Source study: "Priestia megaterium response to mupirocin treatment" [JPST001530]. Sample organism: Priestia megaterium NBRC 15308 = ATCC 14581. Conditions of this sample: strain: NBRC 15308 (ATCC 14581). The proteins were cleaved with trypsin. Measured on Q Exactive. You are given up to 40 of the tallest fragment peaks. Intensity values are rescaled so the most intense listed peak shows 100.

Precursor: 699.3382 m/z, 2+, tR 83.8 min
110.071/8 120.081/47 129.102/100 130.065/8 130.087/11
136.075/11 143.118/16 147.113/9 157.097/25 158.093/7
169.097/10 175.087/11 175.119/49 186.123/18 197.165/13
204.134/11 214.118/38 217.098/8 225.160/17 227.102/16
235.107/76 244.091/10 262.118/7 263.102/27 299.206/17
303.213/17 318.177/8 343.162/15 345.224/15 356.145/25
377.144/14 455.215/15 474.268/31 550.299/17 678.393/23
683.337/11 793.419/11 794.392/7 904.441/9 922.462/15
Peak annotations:
- 120.081: imm. F
- 129.102: y1-H2O
- 130.087: y1-NH3
- 147.113: y1
- 235.107: a2
- 263.102: b2
- 303.213: y2
- 343.162: NVE internal
- 377.144: b3
- 678.393: y5
- 793.419: y6
- 922.462: y7
Likeliest peptide: DFNVEDFIDRK, near certain, 99%
PTMs: none; Bond coverage: 7 of 10; Protein: 3-oxoacyl-[acyl-carrier-protein] synthase 2 (fabF, A0A0B6AMI2); Precursor neutral mass: 1396.662 Da; Residues the ladder does not order: D1-F2, F7-D9